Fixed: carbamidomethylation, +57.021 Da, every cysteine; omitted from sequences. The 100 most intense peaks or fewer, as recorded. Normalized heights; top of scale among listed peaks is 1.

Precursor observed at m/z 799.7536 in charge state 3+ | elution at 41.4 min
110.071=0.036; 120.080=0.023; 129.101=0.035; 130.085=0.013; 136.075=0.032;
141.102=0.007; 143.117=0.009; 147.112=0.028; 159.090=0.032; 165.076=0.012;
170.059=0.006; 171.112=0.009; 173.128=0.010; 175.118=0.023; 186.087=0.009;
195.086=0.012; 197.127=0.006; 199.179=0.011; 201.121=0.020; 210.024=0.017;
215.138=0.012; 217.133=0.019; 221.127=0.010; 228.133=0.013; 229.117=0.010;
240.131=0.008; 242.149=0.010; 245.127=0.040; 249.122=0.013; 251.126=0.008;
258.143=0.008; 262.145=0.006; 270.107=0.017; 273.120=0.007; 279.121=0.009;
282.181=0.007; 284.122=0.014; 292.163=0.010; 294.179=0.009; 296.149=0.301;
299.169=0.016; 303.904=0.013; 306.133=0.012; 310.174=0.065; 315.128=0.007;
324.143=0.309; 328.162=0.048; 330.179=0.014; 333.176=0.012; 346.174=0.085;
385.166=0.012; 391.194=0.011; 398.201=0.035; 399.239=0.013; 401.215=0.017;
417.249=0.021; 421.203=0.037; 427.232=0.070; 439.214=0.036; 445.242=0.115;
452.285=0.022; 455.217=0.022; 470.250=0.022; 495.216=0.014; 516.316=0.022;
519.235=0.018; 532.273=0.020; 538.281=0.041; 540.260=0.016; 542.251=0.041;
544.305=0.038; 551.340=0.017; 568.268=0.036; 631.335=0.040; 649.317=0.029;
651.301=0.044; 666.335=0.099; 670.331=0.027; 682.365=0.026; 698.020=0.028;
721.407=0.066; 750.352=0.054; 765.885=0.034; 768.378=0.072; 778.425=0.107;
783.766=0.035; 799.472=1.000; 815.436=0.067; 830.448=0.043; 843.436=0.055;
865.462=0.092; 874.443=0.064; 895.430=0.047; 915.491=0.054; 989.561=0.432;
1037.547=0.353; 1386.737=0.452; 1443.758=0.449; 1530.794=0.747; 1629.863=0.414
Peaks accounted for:
  110.071 immonium H
  120.080 immonium F
  129.101 y1-H2O
  130.085 y1-NH3
  136.075 immonium Y
  147.112 y1
  159.090 immonium W
  173.128 TV-CO internal
  201.121 TV internal
  217.133 PF-CO internal
  221.127 FT-CO internal
  228.133 QV internal
  229.117 VE internal
  242.149 IQ internal
  245.127 PF internal
  249.122 FT internal
  270.107 PGD internal
  292.163 y2-H2O
  296.149 a2
  306.133 b2-H2O
  310.174 y2
  324.143 b2
  328.162 PFT-H2O internal
  346.174 PFT internal
  398.201 PGDK internal
  421.203 b3
  439.214 y3
  445.242 PFTV internal
  452.285 PLIQ internal
  538.281 y4
  544.305 PFTVV internal
  568.268 b4
  631.335 PFTVVS internal
  649.317 y5-NH3
  651.301 b5-H2O
  666.335 y5
  750.352 b6-H2O
  768.378 b6
  815.436 y15++
  915.491 y17++
  989.561 y8
  1037.547 y19++
  1386.737 y12
  1443.758 y13
  1530.794 y14
  1629.863 y15
Best candidate: HWPFTVVSGPGDKPLIQVEYK
Posterior probability: 99%
Chemical formula: C114H169N27O30
Explained intensity: 69%
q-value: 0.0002
Neutral mass: 2396.239 Da
Stretches of unproven order: H1-W2, T5-V6, P10-K13, P14-I16

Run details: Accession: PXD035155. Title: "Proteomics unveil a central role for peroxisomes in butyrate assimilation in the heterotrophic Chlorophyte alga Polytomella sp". Taxon: Polytomella sp. SAG 198.80. Recorded for this sample: strain: SAG 198.80; material: cells; medium: HAP medium with acetate (1 gC/L); time: exponential growth phase. Protease: trypsin. Acquisition instrument: Q Exactive HF.